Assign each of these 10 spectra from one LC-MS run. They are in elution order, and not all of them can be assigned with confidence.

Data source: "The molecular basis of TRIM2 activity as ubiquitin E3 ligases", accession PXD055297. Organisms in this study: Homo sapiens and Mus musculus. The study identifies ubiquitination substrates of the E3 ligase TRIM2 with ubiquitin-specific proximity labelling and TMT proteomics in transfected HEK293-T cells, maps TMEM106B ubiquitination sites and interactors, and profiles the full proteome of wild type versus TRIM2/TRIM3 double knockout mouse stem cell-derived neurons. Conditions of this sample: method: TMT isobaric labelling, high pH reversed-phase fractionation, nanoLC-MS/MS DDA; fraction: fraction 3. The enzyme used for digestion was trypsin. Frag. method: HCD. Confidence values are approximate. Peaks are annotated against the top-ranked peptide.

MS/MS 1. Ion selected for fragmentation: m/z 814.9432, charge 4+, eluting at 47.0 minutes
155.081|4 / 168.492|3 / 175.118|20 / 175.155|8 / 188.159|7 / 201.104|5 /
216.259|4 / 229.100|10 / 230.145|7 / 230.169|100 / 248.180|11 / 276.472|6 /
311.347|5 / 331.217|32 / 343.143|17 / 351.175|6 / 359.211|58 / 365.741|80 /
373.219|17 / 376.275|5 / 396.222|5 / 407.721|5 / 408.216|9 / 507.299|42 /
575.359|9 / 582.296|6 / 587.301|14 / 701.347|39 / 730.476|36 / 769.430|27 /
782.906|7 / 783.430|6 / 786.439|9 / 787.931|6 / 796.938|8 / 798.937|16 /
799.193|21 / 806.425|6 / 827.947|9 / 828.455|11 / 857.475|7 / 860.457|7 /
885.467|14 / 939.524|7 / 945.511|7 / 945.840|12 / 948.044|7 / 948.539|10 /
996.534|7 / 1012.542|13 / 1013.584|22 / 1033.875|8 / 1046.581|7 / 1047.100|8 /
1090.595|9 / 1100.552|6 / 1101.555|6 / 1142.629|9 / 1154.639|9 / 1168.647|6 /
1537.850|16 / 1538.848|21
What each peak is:
175.118	y1 +R
373.219	y3 +PT
730.476	y4 +K(+229.16)
365.741	y4²⁺
1013.584	y7 +PAD
507.299	y7²⁺
1142.629	y8 +E
1537.850	y12
769.430	y12²⁺
948.044	y13²⁺ +K(+229.16)
359.211	b1 +(+229.16)-E
587.301	b3 +PM
701.347	b4 +N
885.467	b6 +LA
1100.552	b8 +SQ
331.217	a1
857.475	a6
155.081	int PG
201.104	int PM-CO
229.100	int PM
343.143	int PMN
396.222	int PGIQ
230.169	tag ion
948.539	y13²⁺ 13C
1101.555	b8 13C
1538.848	y12 13C
Interpretation: (+229.16)-EPMNLASQM(+15.99)NK(+229.16)PGIQEPADK(+229.16)PTR at M+1 (prob. 0.98)
Intensity explained: 68%
Bond coverage: 12 of 22
Species: Mus musculus

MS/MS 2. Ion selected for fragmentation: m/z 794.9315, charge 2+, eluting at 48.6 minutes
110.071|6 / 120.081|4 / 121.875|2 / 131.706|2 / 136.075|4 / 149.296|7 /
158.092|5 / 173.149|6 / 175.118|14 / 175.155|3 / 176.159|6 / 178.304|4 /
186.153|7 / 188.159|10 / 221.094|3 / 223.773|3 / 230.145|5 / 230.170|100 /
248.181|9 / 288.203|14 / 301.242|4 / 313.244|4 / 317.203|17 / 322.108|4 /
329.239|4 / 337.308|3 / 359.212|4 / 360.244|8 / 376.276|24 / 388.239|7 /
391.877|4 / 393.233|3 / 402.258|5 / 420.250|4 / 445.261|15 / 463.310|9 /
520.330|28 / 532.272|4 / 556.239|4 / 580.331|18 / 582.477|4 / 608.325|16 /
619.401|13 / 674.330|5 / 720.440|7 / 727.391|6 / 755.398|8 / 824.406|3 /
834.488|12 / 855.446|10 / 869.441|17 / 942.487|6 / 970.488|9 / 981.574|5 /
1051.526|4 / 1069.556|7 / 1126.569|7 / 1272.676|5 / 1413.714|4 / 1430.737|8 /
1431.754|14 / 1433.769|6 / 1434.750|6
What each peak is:
376.276	y1 +K(+229.16)
463.310	y2 +S
520.330	y3 +G
619.401	y4 +V
720.440	y5 +T
834.488	y6 +N
981.574	y7 +F
1272.676	y10 +AGY
317.203	b1 +(+229.16)-S
388.239	b2 +A
445.261	b3 +G
608.325	b4 +Y
755.398	b5 +F
869.441	b6 +N
970.488	b7 +T
1069.556	b8 +V
1126.569	b9 +G
1051.526	b8-H2O
360.244	a2
580.331	a4
942.487	a7
120.081	immonium F
136.075	immonium Y
230.170	tag ion
Interpretation: (+229.16)-SAGYFNTVGSK(+229.16) (prob. 0.90)
Intensity explained: 62%
Bond coverage: 10 of 10

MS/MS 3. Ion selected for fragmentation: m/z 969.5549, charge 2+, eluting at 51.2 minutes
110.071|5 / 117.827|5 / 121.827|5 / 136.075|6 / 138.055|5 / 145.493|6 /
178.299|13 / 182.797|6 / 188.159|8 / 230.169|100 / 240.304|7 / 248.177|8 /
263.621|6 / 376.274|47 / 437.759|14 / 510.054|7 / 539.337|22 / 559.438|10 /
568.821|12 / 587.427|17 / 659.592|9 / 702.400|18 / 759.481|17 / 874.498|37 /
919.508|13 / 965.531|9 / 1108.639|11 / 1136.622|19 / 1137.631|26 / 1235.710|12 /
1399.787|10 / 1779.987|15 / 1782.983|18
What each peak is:
376.274	y1 +K(+229.16)
539.337	y2 +Y
702.400	y3 +Y
587.427	b1 +(+229.16)-K(+229.16)
759.481	b3 +GD
874.498	b4 +D
1136.622	b6 +VY
568.821	b6²⁺
1235.710	b7 +V
559.438	a1
1108.639	a6
136.075	immonium Y
230.169	tag ion
1137.631	b6 13C
Interpretation: (+229.16)-K(+229.16)GDDVYVYYK(+229.16) at M+1 (prob. 0.99)
Intensity explained: 68%
Bond coverage: 7 of 9
Species: Mus musculus

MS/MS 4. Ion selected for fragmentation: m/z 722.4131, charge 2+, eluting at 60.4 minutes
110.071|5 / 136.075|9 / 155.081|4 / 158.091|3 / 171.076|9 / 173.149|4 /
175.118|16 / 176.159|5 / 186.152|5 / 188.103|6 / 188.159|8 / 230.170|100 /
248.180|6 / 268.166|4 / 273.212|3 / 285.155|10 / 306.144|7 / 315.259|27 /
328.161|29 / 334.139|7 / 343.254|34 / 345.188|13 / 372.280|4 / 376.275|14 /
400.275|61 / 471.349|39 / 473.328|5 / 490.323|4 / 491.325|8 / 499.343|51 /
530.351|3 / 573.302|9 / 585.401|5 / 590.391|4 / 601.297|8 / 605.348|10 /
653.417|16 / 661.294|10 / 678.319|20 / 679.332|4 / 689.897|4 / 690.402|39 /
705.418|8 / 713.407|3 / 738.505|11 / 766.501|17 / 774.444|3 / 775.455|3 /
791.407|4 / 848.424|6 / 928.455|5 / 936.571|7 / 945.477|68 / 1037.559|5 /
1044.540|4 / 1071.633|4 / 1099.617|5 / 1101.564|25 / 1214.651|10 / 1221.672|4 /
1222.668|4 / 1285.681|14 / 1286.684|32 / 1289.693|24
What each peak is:
175.118	y1 +R
345.188	y3 +P(+15.99)G
678.319	y6 +P(+15.99)GY
791.407	y7 +L
848.424	y8 +G
945.477	y9 +P
1044.540	y10 +V
1101.564	y11 +G
343.254	b1 +(+229.16)-L
400.275	b2 +G
499.343	b3 +V
653.417	b5 +PG
766.501	b6 +L
936.571	b8 +P(+15.99)G
158.091	y1-NH3
328.161	y3-NH3
661.294	y6-NH3
928.455	y9-NH3
315.259	a1
372.280	a2
471.349	a3
738.505	a6
713.407	precursor-H2O²⁺
155.081	int PG
171.076	int P(+15.99)G
268.166	int PGL
334.139	int P(+15.99)GY
601.297	int PGLP(+15.99)GY
136.075	immonium Y
230.170	tag ion
Interpretation: (+229.16)-LGVPGLP(+15.99)GYP(+15.99)GR (prob. 0.75); other (prob. 0.25)

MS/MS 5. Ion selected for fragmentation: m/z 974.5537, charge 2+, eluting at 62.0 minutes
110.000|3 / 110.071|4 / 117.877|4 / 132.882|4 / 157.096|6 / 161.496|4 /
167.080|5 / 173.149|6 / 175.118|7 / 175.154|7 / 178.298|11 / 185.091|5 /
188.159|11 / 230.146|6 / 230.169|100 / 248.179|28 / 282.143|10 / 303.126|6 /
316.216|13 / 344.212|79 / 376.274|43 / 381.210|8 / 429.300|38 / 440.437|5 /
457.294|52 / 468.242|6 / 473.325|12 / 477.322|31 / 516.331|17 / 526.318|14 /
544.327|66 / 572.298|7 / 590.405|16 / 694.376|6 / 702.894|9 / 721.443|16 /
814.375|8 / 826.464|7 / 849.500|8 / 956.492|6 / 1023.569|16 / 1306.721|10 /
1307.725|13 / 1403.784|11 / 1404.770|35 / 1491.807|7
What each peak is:
376.274	y1 +K(+229.16)
477.322	y2 +T
590.405	y3 +I
721.443	y4 +M
849.500	y5 +Q
1023.569	y7 +SS
1306.721	y10 +PSV
1403.784	y11 +P
344.212	b1 +(+229.16)-N
457.294	b2 +L
544.327	b3 +S
526.318	b3-H2O
316.216	a1
429.300	a2
516.331	a3
157.096	int SP-CO
167.080	int SP-H2O
185.091	int SP
282.143	int SPP
303.126	int SSQ
381.210	int PPSV
468.242	int PPSVS
230.169	tag ion
1307.725	y10 13C
Interpretation: (+229.16)-NLSPPSVSSQMITK(+229.16) at M+1 (prob. 0.99)
Intensity explained: 75%
Bond coverage: 10 of 13
Species: Mus musculus

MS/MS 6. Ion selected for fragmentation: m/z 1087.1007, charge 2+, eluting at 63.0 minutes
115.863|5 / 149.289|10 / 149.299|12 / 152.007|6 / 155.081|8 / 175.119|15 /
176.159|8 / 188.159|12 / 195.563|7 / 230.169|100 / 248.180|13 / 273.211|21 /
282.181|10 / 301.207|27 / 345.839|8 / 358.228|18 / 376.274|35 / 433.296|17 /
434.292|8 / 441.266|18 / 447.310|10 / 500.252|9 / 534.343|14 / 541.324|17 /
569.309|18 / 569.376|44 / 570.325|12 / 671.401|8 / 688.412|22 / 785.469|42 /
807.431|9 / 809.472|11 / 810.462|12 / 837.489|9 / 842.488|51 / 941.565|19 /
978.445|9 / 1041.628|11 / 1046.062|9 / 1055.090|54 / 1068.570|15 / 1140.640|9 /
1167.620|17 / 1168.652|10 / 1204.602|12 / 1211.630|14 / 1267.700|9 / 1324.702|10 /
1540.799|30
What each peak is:
376.274	y1 +K(+229.16)
433.296	y2 +G
534.343	y3 +T
688.412	y5 +PG
785.469	y6 +P
842.488	y7 +G
941.565	y8 +V
301.207	b1 +(+229.16)-A
358.228	b2 +G
1068.570	b9-CH4SO
273.211	a1
230.169	tag ion
Interpretation: (+229.16)-AGMQPGLTM(+15.99)VVGPPGTGK(+229.16) at M+1 (prob. 0.60); (+229.16)-AGM(+15.99)QPGLTMVVGPPGTGK(+229.16) at M+1 (prob. 0.25); (+229.16)-AGMQP(+15.99)GLTMVVGPPGTGK(+229.16) at M+1 (prob. 0.10)
The fragments leave the site open.

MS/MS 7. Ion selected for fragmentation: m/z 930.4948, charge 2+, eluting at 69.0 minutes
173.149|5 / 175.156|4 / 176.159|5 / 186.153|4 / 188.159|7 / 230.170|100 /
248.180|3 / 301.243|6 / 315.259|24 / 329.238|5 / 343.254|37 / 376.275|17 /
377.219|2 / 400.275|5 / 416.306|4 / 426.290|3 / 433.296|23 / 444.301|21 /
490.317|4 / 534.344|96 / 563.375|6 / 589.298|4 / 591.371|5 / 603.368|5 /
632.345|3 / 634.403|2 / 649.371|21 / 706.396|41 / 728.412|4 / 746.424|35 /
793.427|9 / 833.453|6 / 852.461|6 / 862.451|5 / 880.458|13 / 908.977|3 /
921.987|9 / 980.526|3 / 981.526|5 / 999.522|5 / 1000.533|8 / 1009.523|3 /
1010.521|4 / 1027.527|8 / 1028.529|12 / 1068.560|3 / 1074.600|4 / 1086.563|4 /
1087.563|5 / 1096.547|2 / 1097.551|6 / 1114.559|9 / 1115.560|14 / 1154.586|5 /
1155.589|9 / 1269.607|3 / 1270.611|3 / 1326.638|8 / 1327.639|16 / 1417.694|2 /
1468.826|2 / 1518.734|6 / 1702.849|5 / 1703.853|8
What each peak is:
376.275	y1 +K(+229.16)
433.296	y2 +G
534.344	y3 +T
649.371	y4 +N(+0.98)
746.424	y5 +P
833.453	y6 +S
980.526	y7 +F
1154.586	y9 +SS
1269.607	y10 +D
343.254	b1 +(+229.16)-L
444.301	b2 +T
591.371	b3 +F
706.396	b4 +D
793.427	b5 +S
880.458	b6 +S
1027.527	b7 +F
1114.559	b8 +S
1326.638	b10 +PN(+0.98)
632.345	y4-NH3
728.412	y5-H2O
426.290	b2-H2O
862.451	b6-H2O
1009.523	b7-H2O
1096.547	b8-H2O
315.259	a1
416.306	a2
563.375	a3
852.461	a6
1086.563	a8
921.987	precursor-NH3²⁺
230.170	tag ion
1087.563	a8 13C
1270.611	y10 13C
Interpretation: (+229.16)-LTFDSSFSPN(+0.98)TGK(+229.16) (prob. 0.99)
Intensity explained: 76%
Bond coverage: 12 of 12

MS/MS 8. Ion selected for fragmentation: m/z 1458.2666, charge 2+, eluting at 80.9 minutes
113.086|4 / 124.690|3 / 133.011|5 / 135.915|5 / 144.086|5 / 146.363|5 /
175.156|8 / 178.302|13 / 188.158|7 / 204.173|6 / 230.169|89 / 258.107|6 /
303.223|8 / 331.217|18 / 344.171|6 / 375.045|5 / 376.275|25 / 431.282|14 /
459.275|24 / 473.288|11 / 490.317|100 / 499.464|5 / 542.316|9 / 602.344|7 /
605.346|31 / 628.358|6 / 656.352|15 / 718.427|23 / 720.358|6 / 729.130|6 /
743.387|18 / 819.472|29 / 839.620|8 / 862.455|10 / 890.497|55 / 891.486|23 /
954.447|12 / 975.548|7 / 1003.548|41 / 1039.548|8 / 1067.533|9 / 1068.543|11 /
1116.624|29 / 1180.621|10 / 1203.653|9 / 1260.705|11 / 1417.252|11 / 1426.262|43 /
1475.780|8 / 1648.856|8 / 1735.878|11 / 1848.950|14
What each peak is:
376.275	y1 +K(+229.16)
490.317	y2 +N
605.346	y3 +D
718.427	y4 +L
819.472	y5 +T
1260.705	y9
1475.780	y11 +SQ
331.217	b1 +(+229.16)-T
459.275	b2 +Q
720.358	b4 +M(+15.99)N
954.447	b6 +SF
1067.533	b7 +L
1180.621	b8 +L
473.288	y2-NH3
656.352	b4-CH4SO
743.387	b5-CH4SO
1116.624	b8-CH4SO
1203.653	b9-CH4SO
303.223	a1
431.282	a2
230.169	tag ion
1068.543	b7 13C
Interpretation: (+229.16)-TQM(+15.99)NSFLLSTASQQEIATLDNK(+229.16) at M+1 (prob. 0.90); (+229.16)-TQM(+15.99)NSFLLSTASQ(+0.98)QEIATLDNK(+229.16) (prob. 0.10)
Deamidation and a 13C precursor both add about 1 Da.
Intensity explained: 59%
Bond coverage: 13 of 21

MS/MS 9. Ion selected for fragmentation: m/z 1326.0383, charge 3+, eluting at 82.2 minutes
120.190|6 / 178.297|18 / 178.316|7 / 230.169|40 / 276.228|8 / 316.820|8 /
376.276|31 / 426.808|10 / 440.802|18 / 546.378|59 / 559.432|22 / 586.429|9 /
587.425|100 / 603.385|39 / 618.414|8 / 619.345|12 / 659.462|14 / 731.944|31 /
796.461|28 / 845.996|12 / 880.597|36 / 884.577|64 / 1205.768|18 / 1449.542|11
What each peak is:
376.276	y1 +K(+229.16)
546.378	y3 +GL
659.462	y4 +L
884.577	y6 +PQ
587.425	b1 +(+229.16)-K(+229.16)
880.597	b4 +PPV
440.802	b4²⁺
1205.768	b7 +PLD
603.385	b7²⁺
731.944	b9²⁺ +WA
796.461	b10²⁺ +E
845.996	b11²⁺ +V
559.432	a1
619.345	int PPVPLD
230.169	tag ion
Interpretation: (+229.16)-K(+229.16)PPVPLDWAEVQSQGEAN(+0.98)ADQQNEPQLGLK(+229.16) at M+1 (prob. 0.30); (+229.16)-K(+229.16)PPVPLDWAEVQSQGEANADQQN(+0.98)EPQLGLK(+229.16) at M+1 (prob. 0.25); (+229.16)-K(+229.16)PPVPLDWAEVQSQ(+0.98)GEANADQQNEPQLGLK(+229.16) at M+1 (prob. 0.10); (+229.16)-K(+229.16)PPVPLDWAEVQSQGEANADQQ(+0.98)NEPQLGLK(+229.16) at M+1 (prob. 0.05); other (prob. 0.30)

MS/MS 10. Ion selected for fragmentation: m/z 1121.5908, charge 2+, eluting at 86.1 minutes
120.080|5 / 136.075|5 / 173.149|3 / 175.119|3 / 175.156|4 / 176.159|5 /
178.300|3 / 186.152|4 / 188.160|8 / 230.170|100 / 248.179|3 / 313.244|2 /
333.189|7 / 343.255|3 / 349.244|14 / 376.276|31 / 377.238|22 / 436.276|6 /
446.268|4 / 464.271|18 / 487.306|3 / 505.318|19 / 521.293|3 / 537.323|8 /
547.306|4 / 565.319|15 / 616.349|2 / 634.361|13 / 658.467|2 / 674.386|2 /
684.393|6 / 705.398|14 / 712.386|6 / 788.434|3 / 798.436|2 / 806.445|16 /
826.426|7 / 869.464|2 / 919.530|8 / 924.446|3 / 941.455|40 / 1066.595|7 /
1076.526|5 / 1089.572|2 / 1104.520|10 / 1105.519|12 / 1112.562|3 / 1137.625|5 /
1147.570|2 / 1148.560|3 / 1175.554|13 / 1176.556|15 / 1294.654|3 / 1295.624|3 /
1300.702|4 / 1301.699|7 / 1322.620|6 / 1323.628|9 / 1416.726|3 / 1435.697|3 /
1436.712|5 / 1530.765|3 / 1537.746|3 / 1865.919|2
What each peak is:
376.276	y1 +K(+229.16)
505.318	y2 +E
634.361	y3 +E
705.398	y4 +A
806.445	y5 +T
919.530	y6 +L
1066.595	y7 +F
1137.625	y8 +A
1300.702	y9 +Y
377.238	b1 +(+229.16)-F
464.271	b2 +S
565.319	b3 +T
712.386	b4 +F
826.426	b5 +N
941.455	b6 +D
1104.520	b7 +Y
1175.554	b8 +A
1322.620	b9 +F
1435.697	b10 +L
487.306	y2-H2O
616.349	y3-H2O
788.434	y5-H2O
547.306	b3-H2O
349.244	a1
436.276	a2
537.323	a3
684.393	a4
798.436	a5
1076.526	a7
1112.562	precursor-NH3²⁺
120.080	immonium F
136.075	immonium Y
230.170	tag ion
1105.519	b7 13C
1176.556	b8 13C
1301.699	y9 13C
1323.628	b9 13C
1436.712	b10 13C
Interpretation: (+229.16)-FSTFNDYAFLTAEEK(+229.16) at M+1 (prob. 0.90)
Intensity explained: 85%
Bond coverage: 14 of 14